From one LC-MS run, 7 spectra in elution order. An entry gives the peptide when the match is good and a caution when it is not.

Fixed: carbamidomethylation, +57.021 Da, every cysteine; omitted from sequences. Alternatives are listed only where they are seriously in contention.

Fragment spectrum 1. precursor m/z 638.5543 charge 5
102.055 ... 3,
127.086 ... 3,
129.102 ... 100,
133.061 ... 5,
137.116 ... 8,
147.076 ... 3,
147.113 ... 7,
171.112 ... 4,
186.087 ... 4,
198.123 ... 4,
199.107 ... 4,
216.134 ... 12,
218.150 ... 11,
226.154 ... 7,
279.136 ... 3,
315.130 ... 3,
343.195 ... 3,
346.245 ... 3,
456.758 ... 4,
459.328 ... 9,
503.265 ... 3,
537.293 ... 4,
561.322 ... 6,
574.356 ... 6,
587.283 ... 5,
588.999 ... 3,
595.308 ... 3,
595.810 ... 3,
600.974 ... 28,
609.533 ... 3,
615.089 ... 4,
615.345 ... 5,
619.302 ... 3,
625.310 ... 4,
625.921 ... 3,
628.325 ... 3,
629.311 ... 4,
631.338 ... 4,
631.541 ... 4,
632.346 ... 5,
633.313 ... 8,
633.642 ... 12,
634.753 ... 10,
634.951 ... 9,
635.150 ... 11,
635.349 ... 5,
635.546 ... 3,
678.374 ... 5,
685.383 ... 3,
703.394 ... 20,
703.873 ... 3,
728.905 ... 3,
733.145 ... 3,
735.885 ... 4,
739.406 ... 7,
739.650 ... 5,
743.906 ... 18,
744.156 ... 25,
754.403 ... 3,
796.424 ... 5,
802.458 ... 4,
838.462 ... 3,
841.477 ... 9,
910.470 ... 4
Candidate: SKGQESFKKQEKTPKTPKGPSSVEDIKAK at M+1, 90%
Modifications: none | Protein's organism: Homo sapiens | Neutral mass: 3187.735 Da (M+1 peak) | Residues the ladder does not order: S1-K2, G3-T13, P14-K15, P17-G19, P20-S22
Explained peaks: E immonium 102.055, y(1)-H2O 129.102, y(1) 147.113, b(2)-H2O 198.123, b(2)-NH3 199.107, b(2) 216.134, y(2) 218.150, GQE internal 315.130, y(6)-H2O²⁺ 343.195, y(3) 346.245, y(4) 459.328, y(10)²⁺ 537.293, y(16)³⁺ 561.322, y(5) 574.356, precursor-H2O⁵⁺ 634.753, precursor-NH3⁵⁺ 634.951, precursor-NH3⁵⁺ 13C 635.150, precursor-NH3⁵⁺ 13C2 635.349, precursor-NH3⁵⁺ 13C3 635.546, y(13)²⁺ 678.374, y(6)-H2O 685.383, y(6) 703.394, y(14)²⁺ 728.905, y(7) 802.458, y(16)²⁺ 841.477, b(25)³⁺ 910.470

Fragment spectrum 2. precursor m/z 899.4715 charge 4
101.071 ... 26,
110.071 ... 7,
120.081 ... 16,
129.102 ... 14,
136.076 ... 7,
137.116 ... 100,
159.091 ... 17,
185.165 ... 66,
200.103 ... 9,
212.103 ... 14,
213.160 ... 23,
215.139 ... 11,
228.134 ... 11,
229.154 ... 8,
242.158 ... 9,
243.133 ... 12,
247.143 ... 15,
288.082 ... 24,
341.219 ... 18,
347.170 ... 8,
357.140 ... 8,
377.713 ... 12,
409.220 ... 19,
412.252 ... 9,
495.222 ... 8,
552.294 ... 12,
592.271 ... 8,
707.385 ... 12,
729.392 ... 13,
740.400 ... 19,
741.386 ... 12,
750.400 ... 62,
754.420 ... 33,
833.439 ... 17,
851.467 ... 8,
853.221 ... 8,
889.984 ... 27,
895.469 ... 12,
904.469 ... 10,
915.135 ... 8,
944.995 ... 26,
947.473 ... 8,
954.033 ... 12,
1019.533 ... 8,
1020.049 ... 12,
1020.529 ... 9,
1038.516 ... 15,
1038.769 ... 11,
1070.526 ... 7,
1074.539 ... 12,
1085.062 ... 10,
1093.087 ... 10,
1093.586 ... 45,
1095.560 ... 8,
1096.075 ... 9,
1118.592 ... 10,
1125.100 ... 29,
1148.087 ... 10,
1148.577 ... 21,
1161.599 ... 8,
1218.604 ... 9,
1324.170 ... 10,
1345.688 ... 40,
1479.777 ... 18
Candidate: IELQRNPPPNADPNMKLFTIRGTPQQIDYAR at M+1, 40%; alternatively IELQRNPPPN[Deamidated]ADPNMKLFTIRGTPQQIDYAR, 30%; alternatively IELQRNPPPNADPN[Deamidated]MKLFTIRGTPQQIDYAR, 20%
Protein's organism: Homo sapiens | Neutral mass: 3593.857 Da (M+1 peak)
Explained peaks under the best match: Q immonium 101.071, F immonium 120.081, Y immonium 136.076, a(2) 215.139, b(2) 243.133, b(6)²⁺ 377.713, y(3) 409.220, PPNAD internal 495.222, PPPNAD internal 592.271, y(19)³⁺ 750.400, b(6) 754.420, y(14)²⁺ 833.439, b(7) 851.467, y(15)²⁺ 889.984, y(24)³⁺ 915.135, y(25)³⁺ 947.473, y(16)²⁺ 954.033, y(17)²⁺ 1019.533, y(9)-NH3 1074.539, y(19)²⁺ 1125.100, y(10) 1148.577, b(12) 1345.688

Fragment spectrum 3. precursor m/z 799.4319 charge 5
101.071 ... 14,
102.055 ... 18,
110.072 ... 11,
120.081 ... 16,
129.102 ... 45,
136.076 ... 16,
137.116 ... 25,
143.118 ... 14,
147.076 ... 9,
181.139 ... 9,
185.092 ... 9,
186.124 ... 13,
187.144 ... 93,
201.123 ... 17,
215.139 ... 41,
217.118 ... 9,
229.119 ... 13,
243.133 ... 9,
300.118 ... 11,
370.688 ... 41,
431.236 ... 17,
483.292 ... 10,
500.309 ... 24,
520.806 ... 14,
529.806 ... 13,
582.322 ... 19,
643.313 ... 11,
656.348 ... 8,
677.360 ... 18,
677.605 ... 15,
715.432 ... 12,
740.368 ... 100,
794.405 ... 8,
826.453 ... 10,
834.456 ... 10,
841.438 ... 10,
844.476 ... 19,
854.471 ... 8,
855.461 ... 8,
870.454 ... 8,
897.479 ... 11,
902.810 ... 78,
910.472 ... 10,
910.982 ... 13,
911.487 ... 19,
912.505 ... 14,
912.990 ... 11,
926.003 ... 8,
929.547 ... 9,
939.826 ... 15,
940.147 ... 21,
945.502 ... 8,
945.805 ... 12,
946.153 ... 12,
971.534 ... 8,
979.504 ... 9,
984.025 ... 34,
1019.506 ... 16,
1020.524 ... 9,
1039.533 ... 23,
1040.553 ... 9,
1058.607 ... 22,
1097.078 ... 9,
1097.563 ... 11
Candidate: TLTGKTITLEVEPSDTIENVKAKIQDKEGIPPDQQR at M+1, 90%
Modifications: none | Neutral mass: 3992.123 Da (M+1 peak) | Residues the ladder does not order: T1-L2, T3-I7, T8-E10, D15-I17, E18-V20, K21-A22, K23-E28, G29-I30, P32-D33, Q34-R36
Explained peaks: Q immonium 101.071, E immonium 102.055, PS internal 185.092, GK internal 186.124, a(2) 187.144, EV-CO internal 201.123, b(2) 215.139, EV internal 229.119, LE internal 243.133, PSD internal 300.118, y(6)²⁺ 370.688, y(3) 431.236, b(5)-H2O 483.292, b(10)-H2O²⁺ 520.806, b(10)²⁺ 529.806, y(5) 643.313, b(7) 715.432, y(6) 740.368, y(14)²⁺ 826.453, y(22)³⁺ 841.438, y(23)³⁺ 870.454, y(24)³⁺ 902.810, y(8) 910.472, y(16)²⁺ 926.003, y(25)³⁺ 945.805, b(10) 1058.607, y(19)²⁺ 1097.078

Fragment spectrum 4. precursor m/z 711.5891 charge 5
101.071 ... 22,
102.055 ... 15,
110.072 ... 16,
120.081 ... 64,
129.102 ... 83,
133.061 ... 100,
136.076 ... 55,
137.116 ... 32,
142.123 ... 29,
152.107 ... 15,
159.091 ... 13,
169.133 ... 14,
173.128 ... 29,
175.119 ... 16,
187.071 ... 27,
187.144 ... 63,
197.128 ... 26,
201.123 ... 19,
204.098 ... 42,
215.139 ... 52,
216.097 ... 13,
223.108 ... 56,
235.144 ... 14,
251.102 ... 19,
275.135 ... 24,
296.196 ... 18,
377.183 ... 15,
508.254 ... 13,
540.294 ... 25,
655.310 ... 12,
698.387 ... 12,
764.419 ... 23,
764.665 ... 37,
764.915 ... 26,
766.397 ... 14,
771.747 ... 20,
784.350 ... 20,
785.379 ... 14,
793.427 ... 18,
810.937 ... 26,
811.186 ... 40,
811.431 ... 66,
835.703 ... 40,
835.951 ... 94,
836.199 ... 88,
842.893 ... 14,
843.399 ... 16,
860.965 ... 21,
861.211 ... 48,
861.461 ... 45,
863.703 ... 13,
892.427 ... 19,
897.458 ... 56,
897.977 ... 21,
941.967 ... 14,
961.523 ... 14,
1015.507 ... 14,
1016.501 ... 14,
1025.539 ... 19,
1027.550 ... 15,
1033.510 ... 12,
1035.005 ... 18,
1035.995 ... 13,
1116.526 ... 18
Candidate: LTVADIRKQSEPFFKATPEEKLKLEDFFAR, 90%
Modifications: none | Protein's organism: Homo sapiens | Neutral mass: 3552.909 Da | Residues the ladder does not order: L1-T2, V3-E11, P12-F14, K15-T17, P18-E19, E20-L22, K23-D26, F27-A29
Explained peaks: Q immonium 101.071, E immonium 102.055, F immonium 120.081, y(1) 175.119, a(2) 187.144, b(2)-H2O 197.128, b(2) 215.139, b(3)-H2O 296.196, y(4) 540.294, y(11)²⁺ 698.387, y(19)³⁺ 771.747, y(13)²⁺ 811.431, y(16)²⁺ 961.523, y(8) 1025.539

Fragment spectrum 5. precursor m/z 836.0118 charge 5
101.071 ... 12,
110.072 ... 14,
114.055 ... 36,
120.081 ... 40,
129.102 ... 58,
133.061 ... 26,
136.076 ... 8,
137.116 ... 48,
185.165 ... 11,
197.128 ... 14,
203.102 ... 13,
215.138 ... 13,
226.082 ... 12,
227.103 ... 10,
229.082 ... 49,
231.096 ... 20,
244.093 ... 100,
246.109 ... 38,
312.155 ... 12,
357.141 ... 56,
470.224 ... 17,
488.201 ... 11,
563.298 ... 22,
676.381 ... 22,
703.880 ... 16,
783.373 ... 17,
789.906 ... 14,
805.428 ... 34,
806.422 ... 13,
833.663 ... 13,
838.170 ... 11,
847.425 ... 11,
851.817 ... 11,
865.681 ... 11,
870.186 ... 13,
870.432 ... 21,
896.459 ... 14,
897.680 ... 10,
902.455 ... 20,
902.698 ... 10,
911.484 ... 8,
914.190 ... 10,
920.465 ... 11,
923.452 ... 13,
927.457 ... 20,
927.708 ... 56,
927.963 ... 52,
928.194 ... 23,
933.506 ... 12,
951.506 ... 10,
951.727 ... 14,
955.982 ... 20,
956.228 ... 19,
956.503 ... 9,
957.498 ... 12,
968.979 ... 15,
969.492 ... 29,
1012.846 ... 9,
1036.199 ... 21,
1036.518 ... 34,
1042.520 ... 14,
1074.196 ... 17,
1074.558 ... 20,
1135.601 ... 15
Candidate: [Acetyl]-ADQLTEEQIAEFKEAFSLFDKDGDGTITTKELGTVMR, 99%
Modifications: acetylation on the N-terminus | Neutral mass: 4175.023 Da | Residues the ladder does not order: T5-I9, A10-E11, K13-L18, G23-D24, G25-I27, G33-R37
Explained peaks: Q immonium 101.071, b(1) 114.055, F immonium 120.081, b(2) 229.082, b(3) 357.141, b(4) 470.224, TEEQ internal 488.201, y(5) 563.298, y(6) 676.381, y(13)²⁺ 703.880, y(15)²⁺ 789.906, y(7) 805.428, y(16)²⁺ 847.425, y(17)-H2O²⁺ 902.455, y(17)²⁺ 911.484, y(25)³⁺ 920.465, y(8) 933.506, y(18)²⁺ 968.979, y(26)³⁺ 969.492, y(28)³⁺ 1036.199, y(19)²⁺ 1042.520, y(10) 1135.601

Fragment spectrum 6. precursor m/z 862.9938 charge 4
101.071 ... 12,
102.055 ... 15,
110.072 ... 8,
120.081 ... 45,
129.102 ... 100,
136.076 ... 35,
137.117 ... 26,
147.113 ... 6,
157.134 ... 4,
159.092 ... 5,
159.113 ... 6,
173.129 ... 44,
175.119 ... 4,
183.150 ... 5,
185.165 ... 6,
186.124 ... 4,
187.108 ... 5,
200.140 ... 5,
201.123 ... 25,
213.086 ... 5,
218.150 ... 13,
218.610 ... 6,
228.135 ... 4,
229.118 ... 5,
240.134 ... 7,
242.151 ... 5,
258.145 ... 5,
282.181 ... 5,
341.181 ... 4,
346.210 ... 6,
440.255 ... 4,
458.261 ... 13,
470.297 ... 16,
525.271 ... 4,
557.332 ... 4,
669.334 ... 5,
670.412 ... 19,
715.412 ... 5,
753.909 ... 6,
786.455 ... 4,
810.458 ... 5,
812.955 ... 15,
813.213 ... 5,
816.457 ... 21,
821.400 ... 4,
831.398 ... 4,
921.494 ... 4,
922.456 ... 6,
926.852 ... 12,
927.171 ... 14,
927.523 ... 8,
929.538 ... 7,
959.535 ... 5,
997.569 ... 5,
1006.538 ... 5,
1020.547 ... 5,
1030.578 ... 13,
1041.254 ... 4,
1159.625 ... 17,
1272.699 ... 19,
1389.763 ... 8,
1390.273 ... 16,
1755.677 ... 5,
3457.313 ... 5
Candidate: TVKEVLPALENNKEQIQKIIETLTQQLQAK at M+1, 85%; alternatively another sequence or form, 15%
Modifications: none | Protein's organism: Homo sapiens | Neutral mass: 3447.946 Da (M+1 peak) | Residues the ladder does not order: T1-V2, K3-E4, P7-I19, Q25-L27
Explained peaks: Q immonium 101.071, E immonium 102.055, y(1)-H2O 129.102, y(1) 147.113, a(2) 173.129, y(2)-H2O 200.140, b(2) 201.123, y(2) 218.150, LPA internal 282.181, y(3) 346.210, b(4)-H2O 440.255, b(4) 458.261, KEVL internal 470.297, b(5) 557.332, b(6) 670.412, y(6) 715.412, y(14)-NH3²⁺ 812.955, y(7) 816.457, y(24)³⁺ 926.852, y(8) 929.538, y(26)³⁺ 997.569, y(9) 1030.578, y(10) 1159.625, y(11) 1272.699, y(24)²⁺ 1389.763, y(24)²⁺ 13C 1390.273

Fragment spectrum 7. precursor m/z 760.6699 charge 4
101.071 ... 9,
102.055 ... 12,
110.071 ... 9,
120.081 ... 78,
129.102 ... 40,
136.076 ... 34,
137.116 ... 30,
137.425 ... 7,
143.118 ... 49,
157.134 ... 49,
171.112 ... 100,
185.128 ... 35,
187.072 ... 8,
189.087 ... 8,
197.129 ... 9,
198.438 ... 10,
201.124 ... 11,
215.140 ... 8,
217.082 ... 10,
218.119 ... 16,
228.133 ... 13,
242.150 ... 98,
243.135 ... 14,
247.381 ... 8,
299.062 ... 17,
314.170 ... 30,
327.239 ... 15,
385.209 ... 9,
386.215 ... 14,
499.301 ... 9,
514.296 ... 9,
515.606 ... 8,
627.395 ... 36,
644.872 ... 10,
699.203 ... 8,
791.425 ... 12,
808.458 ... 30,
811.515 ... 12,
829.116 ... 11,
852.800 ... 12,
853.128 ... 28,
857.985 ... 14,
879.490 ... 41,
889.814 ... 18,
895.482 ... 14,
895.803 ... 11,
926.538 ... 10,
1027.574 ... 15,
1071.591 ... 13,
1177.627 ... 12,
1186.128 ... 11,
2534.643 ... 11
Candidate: VAAIEALNDGELQKAIDLFTDAIKLNPR at M+1, 90%
Modifications: none | Neutral mass: 3038.650 Da (M+1 peak) | Residues the ladder does not order: V1-A2, E5-L7, N8-D9, G10-Q13, K14-F19, A22-I23, N26-R28
Explained peaks: Q immonium 101.071, E immonium 102.055, F immonium 120.081, a(2) 143.118, AI-CO internal 157.134, b(2) 171.112, AI internal 185.128, GE internal 187.072, TD-CO internal 189.087, IE-CO internal 215.140, TD internal 217.082, LN internal 228.133, b(3) 242.150, IE internal 243.135, AIE internal 314.170, AAIE internal 385.209, y(3) 386.215, y(4) 499.301, y(9)²⁺ 514.296, y(5) 627.395, y(7) 811.515, y(15)²⁺ 857.985, y(24)³⁺ 895.482, y(8) 926.538, y(9) 1027.574, y(19)²⁺ 1071.591, y(21)-NH3²⁺ 1177.627, y(21)²⁺ 1186.128

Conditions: Source species: Homo sapiens. Sample conditions: strain: MCF-7; material: cell lysate; method: SILAC, Q Exactive; silac pair: MCF-7 vs MCF-7 control. Proteolysis: trypsin. MS2 fragmentation method: HCD.